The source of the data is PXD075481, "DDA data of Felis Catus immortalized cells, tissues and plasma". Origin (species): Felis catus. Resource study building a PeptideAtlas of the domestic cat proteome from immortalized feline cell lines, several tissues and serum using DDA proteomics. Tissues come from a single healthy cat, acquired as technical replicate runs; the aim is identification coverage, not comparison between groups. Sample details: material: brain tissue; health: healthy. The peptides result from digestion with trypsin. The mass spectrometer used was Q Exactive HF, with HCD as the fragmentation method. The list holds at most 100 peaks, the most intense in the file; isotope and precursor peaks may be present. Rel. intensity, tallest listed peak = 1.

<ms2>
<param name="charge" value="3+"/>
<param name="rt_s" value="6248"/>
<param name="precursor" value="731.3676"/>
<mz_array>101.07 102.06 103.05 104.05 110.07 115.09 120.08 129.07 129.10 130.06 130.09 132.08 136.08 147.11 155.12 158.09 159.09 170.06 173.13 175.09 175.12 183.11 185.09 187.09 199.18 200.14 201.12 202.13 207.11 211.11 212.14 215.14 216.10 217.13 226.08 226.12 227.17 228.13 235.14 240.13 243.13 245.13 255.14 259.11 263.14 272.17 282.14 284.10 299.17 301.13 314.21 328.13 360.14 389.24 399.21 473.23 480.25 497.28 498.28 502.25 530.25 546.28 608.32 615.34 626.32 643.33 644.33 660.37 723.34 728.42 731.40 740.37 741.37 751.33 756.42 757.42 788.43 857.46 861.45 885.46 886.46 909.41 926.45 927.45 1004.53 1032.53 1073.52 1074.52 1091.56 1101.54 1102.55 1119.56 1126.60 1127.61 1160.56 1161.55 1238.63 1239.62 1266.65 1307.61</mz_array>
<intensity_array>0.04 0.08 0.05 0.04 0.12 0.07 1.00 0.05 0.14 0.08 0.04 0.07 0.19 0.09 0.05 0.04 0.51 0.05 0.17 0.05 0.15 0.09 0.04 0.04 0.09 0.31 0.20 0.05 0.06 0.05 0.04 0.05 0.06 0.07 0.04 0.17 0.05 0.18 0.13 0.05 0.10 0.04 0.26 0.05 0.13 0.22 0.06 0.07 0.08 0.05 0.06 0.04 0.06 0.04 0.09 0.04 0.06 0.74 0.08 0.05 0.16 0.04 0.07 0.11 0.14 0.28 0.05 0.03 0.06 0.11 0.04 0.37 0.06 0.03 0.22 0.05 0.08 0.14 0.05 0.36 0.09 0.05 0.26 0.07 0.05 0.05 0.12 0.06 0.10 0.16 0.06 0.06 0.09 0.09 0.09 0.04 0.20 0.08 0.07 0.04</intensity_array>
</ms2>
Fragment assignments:
175.12 → y1 +R
272.17 → y2 +P
497.28 → y4 +PQ
626.32 → y5 +E
740.37 → y6 +N
926.45 → y7 +W
1073.52 → y8 +F
1307.61 → y10 +FS
399.21 → b3 +RNQ
530.25 → b4 +M
643.33 → b5 +L
756.42 → b6 +L
885.46 → b7 +E
1032.53 → b8 +F
1119.56 → b9 +S
158.09 → y1-NH3
255.14 → y2-NH3
480.25 → y4-NH3
723.34 → y6-NH3
909.41 → y7-NH3
1101.54 → b9-H2O
502.25 → a4
615.34 → a5
728.42 → a6
857.46 → a7
1004.53 → a8
1091.56 → a9
199.18 → internal-LL-CO
215.14 → internal-LE-CO
226.12 → internal-PQ
227.17 → internal-LL
243.13 → internal-LE
245.13 → internal-ML
301.13 → internal-WN
101.07 → imm(Q)
102.06 → imm(E)
104.05 → imm(M)
120.08 → imm(F)
159.09 → imm(W)
498.28 → y4 isotope
741.37 → y6 isotope
757.42 → b6 isotope
886.46 → b7 isotope
927.45 → y7 isotope
1074.52 → y8 isotope
1102.55 → b9-H2O isotope
Leading candidate: RNQMLLEFSFWNEPQPR
Reliability: 0.99
PTMs: none
Backbone bonds with an ion: 13 of 16
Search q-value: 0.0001
Source protein: NIPSNAP domain-containing protein (NIPSNAP1, A0ABI7ZCK1)
Neutral mass: 2191.081 Da